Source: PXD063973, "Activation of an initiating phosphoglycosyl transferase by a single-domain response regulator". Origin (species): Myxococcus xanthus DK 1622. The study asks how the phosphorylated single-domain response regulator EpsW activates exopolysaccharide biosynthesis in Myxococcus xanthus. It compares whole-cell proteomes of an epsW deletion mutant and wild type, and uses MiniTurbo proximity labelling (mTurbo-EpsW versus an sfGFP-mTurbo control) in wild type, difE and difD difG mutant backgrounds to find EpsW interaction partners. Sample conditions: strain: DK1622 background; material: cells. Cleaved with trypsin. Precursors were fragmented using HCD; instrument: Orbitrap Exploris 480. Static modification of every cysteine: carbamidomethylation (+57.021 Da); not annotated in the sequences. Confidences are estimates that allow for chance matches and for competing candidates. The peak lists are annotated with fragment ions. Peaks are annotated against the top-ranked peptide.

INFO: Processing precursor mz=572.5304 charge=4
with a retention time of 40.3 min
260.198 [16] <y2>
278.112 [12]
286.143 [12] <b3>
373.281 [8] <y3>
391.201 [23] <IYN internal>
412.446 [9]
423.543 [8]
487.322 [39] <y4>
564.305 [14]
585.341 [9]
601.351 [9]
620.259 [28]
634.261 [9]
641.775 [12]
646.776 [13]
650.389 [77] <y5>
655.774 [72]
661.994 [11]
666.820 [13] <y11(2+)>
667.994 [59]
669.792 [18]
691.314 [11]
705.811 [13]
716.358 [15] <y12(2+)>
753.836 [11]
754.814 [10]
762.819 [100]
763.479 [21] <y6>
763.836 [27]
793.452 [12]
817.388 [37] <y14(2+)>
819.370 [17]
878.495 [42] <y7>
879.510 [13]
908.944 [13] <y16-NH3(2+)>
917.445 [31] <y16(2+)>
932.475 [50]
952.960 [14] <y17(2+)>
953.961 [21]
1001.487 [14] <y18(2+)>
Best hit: ADVPASLSDVTSEVDIYNLLK with a calcium ion in place of two protons (+37.947 Da); the site is not settled - 90%
Source protein: DNA-directed RNA polymerase subunit beta (rpoB, Q1D7U3)
Residues: 758-778
Observed mass: 2286.092 Da